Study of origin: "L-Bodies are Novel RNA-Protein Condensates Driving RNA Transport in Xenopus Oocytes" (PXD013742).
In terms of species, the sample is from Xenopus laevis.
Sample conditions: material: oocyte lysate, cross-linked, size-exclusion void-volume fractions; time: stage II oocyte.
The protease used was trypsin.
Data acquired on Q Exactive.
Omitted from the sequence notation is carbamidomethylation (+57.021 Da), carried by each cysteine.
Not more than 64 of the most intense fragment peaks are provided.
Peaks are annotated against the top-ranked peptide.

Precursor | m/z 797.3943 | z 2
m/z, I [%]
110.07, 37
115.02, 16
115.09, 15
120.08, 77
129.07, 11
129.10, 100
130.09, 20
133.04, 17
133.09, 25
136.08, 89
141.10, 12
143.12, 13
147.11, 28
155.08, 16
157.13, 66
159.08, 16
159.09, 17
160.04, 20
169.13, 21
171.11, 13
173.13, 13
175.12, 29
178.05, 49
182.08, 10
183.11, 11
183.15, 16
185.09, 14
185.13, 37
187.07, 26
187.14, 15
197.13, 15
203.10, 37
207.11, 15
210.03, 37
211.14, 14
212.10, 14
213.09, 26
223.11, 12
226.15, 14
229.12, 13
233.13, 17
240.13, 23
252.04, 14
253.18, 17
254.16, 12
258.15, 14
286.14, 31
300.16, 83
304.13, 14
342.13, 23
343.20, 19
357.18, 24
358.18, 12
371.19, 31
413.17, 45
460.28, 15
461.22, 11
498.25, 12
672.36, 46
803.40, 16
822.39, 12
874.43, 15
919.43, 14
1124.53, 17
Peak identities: y1 +K (147.11), y4 +EAI (460.28), y6 +PD (672.36), y7 +M (803.40), y8 +A (874.43), y10 +SY (1124.53), b2 +AI (185.13), b3 +D (300.16), b4 +A (371.19), y1-H2O (129.10), y1-NH3 (130.09), a2 (157.13), a4 (343.20), int AVS-H2O (240.13), int AVS (258.15), int DAV (286.14), int PDE (342.13), int PDEA (413.17), imm(Y) (136.08)
Shortlist: {"AIDAVSYAMPDEAIK": "99%"}
Elemental formula: C70H112N16O24S
Calculated mass: 1592.7756 Da
Precursor mass error: -1.0 ppm
Matched intensity: 45%
Cleavages seen: 9 of 14
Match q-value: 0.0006
Stretches of unproven order: A1-I2, S6-Y7, P10-D11, E12-I14